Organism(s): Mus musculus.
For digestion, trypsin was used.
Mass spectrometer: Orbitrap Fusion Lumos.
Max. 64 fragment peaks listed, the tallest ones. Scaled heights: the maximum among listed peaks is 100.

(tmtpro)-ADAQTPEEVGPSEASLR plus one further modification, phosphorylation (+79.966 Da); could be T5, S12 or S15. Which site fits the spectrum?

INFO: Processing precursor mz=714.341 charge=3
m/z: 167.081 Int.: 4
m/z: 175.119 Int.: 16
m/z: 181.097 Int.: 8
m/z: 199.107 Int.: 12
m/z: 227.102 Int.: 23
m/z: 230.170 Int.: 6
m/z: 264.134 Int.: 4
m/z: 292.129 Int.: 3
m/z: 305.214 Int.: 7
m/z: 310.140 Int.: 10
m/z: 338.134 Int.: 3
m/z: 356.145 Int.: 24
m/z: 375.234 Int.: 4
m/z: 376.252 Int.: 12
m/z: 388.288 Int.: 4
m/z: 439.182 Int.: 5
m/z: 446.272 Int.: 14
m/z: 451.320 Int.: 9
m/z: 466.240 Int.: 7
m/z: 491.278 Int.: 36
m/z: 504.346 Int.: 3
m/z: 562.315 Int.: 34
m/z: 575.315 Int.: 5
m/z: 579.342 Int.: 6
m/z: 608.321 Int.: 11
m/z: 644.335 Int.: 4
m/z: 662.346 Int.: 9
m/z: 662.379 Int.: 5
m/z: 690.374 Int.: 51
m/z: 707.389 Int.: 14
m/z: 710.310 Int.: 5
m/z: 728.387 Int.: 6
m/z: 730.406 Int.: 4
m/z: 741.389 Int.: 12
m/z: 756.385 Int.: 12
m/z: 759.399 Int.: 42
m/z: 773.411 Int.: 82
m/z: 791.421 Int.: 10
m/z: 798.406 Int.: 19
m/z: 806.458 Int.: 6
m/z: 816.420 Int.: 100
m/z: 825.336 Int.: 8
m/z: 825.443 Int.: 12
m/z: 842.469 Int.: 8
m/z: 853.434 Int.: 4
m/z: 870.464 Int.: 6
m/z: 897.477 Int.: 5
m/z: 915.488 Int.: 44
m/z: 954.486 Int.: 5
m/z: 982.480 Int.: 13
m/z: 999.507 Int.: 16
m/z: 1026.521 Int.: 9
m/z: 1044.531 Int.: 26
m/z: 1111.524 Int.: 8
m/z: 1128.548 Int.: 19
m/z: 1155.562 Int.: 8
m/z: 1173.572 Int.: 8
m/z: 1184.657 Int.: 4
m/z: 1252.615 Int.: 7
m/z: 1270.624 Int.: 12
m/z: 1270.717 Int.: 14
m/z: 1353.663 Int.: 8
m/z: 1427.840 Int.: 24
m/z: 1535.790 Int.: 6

Checked against y7 at 759.399, y8 at 816.420 and y9 at 915.488: T5 fits, no fit for S12. Looking at y7 at 759.399, y8 at 816.420 and y9 at 915.488, the match is with T5, not with S15. The site turns out to be T5: (tmtpro)-ADAQT(ph)PEEVGPSEASLR.

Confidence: 99%
Matched peaks: 175.119 y1; 199.107 int(PE-CO); 227.102 int(PE); 305.214 intact tag; 338.134 int(PEE-H2O); 356.145 int(PEE); 375.234 y3; 376.252 b1; 446.272 y4; 491.278 b2; 562.315 b3; 575.315 y5; 644.335 y6-H2O; 662.346 y6; 662.379 a4; 690.374 b4; 741.389 y7-H2O; 759.399 y7; 773.411 b5-H3PO4; 798.406 y8-H2O; 816.420 y8; 870.464 b6-H3PO4; 897.477 y9-H2O; 915.488 y9; 999.507 b7-H3PO4; 1026.521 y10-H2O; 1044.531 y10; 1128.548 b8-H3PO4; 1155.562 y11-H2O; 1173.572 y11; 1252.615 y12-H2O; 1270.624 y12; 1353.663 y13-H3PO4